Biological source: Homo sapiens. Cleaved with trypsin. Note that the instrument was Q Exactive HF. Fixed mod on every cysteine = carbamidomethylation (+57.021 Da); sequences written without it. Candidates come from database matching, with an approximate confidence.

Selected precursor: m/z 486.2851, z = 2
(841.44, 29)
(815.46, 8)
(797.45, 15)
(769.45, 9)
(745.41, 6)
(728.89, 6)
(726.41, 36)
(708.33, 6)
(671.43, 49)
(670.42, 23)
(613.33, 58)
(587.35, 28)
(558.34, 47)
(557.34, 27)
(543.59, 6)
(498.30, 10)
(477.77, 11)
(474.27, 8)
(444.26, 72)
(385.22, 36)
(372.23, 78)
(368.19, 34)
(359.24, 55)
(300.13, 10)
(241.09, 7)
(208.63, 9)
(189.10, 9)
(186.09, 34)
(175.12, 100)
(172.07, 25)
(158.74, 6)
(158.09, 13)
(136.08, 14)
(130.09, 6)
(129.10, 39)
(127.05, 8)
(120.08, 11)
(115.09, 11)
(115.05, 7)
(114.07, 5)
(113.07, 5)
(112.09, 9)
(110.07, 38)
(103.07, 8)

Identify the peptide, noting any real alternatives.
LDRLDLAR (confident)

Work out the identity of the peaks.
175.12 [y1] | 372.23 [y6(2+)] | 613.33 [b5] | 359.24 [y3] | 726.41 [b6] | 385.22 [b3] | 368.19 [b3-NH3] | 841.44 [y7-NH3] | 587.35 [y5] | 797.45 [b7] | 158.09 [y1-NH3] | 477.77 [precursor-NH3(2+)] | 498.30 [b4] | 769.45 [a7] | 112.09 [Imm-R-NH3] | 474.27 [y4]